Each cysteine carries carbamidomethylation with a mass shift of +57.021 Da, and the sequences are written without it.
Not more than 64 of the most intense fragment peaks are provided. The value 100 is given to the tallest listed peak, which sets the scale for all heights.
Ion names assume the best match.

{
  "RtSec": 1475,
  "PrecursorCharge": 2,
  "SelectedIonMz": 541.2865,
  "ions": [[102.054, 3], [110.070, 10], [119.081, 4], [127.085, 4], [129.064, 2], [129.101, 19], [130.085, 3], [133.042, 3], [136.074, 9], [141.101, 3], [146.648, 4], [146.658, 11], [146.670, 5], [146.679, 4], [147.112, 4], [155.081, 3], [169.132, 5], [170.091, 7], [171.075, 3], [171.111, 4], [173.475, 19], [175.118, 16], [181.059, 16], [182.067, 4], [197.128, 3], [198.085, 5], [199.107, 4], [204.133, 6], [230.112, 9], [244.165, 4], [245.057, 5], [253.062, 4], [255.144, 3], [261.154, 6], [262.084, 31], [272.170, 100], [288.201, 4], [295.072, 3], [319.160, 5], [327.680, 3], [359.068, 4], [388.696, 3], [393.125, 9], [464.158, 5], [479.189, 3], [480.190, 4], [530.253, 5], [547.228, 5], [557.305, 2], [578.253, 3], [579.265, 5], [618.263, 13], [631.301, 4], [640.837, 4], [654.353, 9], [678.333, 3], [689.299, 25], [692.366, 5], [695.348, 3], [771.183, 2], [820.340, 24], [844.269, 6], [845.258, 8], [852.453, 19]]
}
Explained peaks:
175.118	y1
230.112	b2
255.144	y2-NH3
272.170	y2
327.680	y6++
557.305	y5
654.353	y6
852.453	y8
Sequences that fit:
  TQPTPTPSPR - very high, 98%
Theoretical neutral mass: 1080.5564 Da
Mass error: +1.9 ppm
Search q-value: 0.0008
Measured neutral mass: 1080.558 Da
Residues whose order the peaks leave open: T1-Q2, P3-T4, T6-S8
Probably mixed in: NM(ox)MAACDPR [z=2] - b2 262.084, b3 393.125, b4 464.158, y4 547.228, y5 618.263, y6 689.299, y7 820.340

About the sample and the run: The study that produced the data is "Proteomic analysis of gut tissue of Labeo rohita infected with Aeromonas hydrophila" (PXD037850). The sample material stems from Labeo rohita. Sample conditions: material: intestine tissue; treatment: vehicle (PBS injection); time: 48 hours post infection. Protease for the digest: trypsin. MS2 spectra: HCD, acquired on Orbitrap Fusion.